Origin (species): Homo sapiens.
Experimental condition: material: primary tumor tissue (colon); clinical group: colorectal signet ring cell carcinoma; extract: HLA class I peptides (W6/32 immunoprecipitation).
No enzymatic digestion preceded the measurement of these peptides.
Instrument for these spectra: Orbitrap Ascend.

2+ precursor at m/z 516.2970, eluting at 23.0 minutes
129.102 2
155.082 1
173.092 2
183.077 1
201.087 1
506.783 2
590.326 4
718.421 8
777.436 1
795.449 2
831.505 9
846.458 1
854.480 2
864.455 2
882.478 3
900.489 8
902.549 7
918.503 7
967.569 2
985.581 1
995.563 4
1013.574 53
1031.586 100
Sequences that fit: {"EALKRQSSL": "99%"}
Modified residues: none
Calculated monoisotopic mass: 1030.5771 Da
Share of listed intensity explained: 65%
Cleavages seen: 5 of 8
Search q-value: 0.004
Protein: VPS35 endosomal protein-sorting factor-like (VPS35L, Q7Z3J2)
Position in protein: 882-890
Species: Homo sapiens
Order not fixed by the main ion series: R5-S8
Assigned peaks: 590.326 y5 | 718.421 y6 | 831.505 y7 | 902.549 y8 | 201.087 b2 | 900.489 b8 | 183.077 b2-H2O | 795.449 b7-H2O | 882.478 b8-H2O | 173.092 a2 | 1031.586 p